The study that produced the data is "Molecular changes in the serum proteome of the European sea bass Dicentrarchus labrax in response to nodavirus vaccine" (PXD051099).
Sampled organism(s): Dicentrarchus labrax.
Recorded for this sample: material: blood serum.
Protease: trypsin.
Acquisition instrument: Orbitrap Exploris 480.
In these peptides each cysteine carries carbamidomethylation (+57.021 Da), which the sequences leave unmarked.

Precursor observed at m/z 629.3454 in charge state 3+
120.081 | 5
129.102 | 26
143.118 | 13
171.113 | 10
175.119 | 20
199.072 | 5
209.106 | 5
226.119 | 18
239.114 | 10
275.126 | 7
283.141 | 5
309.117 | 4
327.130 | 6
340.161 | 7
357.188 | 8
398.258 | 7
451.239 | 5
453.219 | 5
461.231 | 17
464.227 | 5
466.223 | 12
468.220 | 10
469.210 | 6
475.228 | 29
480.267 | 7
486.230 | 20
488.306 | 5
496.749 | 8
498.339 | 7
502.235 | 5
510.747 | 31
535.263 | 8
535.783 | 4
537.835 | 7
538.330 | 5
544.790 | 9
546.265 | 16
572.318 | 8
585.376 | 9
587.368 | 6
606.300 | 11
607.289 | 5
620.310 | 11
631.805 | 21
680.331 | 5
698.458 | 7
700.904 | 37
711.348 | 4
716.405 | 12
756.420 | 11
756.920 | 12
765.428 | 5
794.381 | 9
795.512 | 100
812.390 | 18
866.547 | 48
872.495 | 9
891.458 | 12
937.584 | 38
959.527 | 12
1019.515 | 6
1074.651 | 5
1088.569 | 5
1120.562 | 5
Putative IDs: {"GGNKEPGATHAAPLSPILR": "firm, 99%"}
Calculated mass: 1885.0170 Da
Explained intensity: 65%
Cleavages seen: 11 of 18
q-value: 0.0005
Neutral mass: 1885.014 Da
Order not shown by the fragments: G1-K4, P6-A8, P16-L18
Peaks accounted for:
y1 175.119
y4 498.339
y5 585.376
y6 698.458
y7 795.512
y7^2 398.258
y8 866.547
y9 937.584
y10 1074.651
y14^2 700.904
y15^2 765.428
b4 357.188
b5 486.230
b8 711.348
b9 812.390
b10^2 475.228
b11^2 510.747
b12^2 546.265
y15-H2O^2 756.420
y15-NH3^2 756.920
b4-NH3 340.161
b5-H2O 468.220
b6-H2O^2 283.141
b9-H2O 794.381
b10-H2O^2 466.223
b11-NH3^2 502.235
PGA internal 226.119
TH internal 239.114
PGATH internal 464.227
PGATHA internal 535.263